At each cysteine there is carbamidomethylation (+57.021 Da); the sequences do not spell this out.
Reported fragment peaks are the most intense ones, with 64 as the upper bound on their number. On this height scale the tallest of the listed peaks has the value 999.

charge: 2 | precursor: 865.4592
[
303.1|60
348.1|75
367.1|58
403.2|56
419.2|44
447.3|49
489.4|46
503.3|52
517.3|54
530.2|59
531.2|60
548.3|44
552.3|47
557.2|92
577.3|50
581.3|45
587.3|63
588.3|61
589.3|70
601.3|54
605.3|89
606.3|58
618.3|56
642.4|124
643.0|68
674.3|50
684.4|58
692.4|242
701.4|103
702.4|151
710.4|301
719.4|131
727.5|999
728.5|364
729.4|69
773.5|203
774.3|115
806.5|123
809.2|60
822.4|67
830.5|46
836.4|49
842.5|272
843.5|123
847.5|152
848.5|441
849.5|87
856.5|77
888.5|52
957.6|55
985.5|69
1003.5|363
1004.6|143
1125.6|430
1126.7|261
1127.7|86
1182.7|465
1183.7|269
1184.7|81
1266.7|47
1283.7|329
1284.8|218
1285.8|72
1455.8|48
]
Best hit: IAYVTGPADDPINQKK
Match confidence: secure
Other possibilities: none
Formula: C77H124N20O25 | Precursor error: -0.5 ppm | Protein: Catabolite control protein A (HNR31_000587, A0A7W0BXQ5) | Location: 180-195 | Residues the ladder does not order: I1-Y3, P11-I12
Peaks accounted for: 403.2: y3 +QKK, 517.3: y4 +N, 727.5: y6 +PI, 842.5: y7 +D, 957.6: y8 +D, 1125.6: y10 +PA, 1182.7: y11 +G, 1283.7: y12 +T, 642.4: y12++, 348.1: b3 +IAY, 447.3: b4 +V, 548.3: b5 +T, 605.3: b6 +G, 702.4: b7 +P, 773.5: b8 +A, 888.5: b9 +D, 1003.5: b10 +D, 1455.8: b14, 710.4: y6-NH3, 1266.7: y12-NH3, 530.2: b5-H2O, 587.3: b6-H2O, 684.4: b7-H2O, 985.5: b10-H2O, 674.3: a7, 856.5: precursor-H2O++, 728.5: y6 isotope, 843.5: y7 isotope, 1004.6: b10 isotope, 1126.7: y10 isotope, 1183.7: y11 isotope, 1284.8: y12 isotope

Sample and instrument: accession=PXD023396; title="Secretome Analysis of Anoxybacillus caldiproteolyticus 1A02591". The material is from Thermaerobacillus caldiproteolyticus. Secreted proteases of a thermophilic deep-sea hydrothermal vent bacterium were surveyed to understand its role in organic nitrogen degradation. The strain was grown in casein medium and the culture supernatant proteome was analysed in a single run. Sample details: strain: 1A02591; material: culture supernatant (secretome); medium: casein medium (0.3% casein, 0.2% yeast extract, artificial seawater, pH 7.5); time: 12 h growth at 55°C; extract: TCA/acetone precipitated proteins, trypsin digest; genome: JAEILW000000000. Cleaved with trypsin. The spectra come from LTQ Orbitrap Elite, and fragmentation was by CID. The fragment scans are low resolution (about ±0.5 m/z).